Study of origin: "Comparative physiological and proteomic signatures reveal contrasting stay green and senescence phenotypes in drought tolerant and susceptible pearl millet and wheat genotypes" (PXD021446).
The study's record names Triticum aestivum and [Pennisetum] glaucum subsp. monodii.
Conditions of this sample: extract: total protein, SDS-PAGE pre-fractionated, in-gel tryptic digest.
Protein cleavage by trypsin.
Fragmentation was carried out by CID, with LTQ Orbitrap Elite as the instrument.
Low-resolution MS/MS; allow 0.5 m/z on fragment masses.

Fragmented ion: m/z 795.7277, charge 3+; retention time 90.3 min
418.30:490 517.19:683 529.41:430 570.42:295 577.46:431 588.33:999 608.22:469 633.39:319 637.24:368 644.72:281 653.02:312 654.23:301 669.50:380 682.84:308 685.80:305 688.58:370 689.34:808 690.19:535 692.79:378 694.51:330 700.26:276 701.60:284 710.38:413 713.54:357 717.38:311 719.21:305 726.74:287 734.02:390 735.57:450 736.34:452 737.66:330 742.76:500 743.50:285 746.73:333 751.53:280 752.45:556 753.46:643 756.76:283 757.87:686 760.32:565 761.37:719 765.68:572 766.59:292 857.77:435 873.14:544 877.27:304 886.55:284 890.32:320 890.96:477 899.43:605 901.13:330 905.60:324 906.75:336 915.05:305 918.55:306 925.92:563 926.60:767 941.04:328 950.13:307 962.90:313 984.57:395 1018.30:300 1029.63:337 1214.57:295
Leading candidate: AAGGTETPWAQTPVTDLTAVGEGR
Confidence: probable
Other possibilities: none
Formula: C102H161N29O37
Precursor mass error: +0.2 ppm
Backbone bonds with an ion: 6 of 23
Neutral mass: 2384.161 Da
Residues whose order the peaks leave open: A1-E6, T7-W9, A10-T12, P13-L17, T18-A19, G21-R24
Peak annotations: 418.30 (y4) | 517.19 (y5) | 570.42 (y6-H2O or b7-H2O) | 588.33 (y6 or b7) | 608.22 (y12(2+)) | 689.34 (y7) | 757.87 (y15(2+)) | 899.43 (y17(2+) or b18(2+)) | 950.13 (y18(2+)) | 984.57 (b20(2+)) | 1214.57 (y12)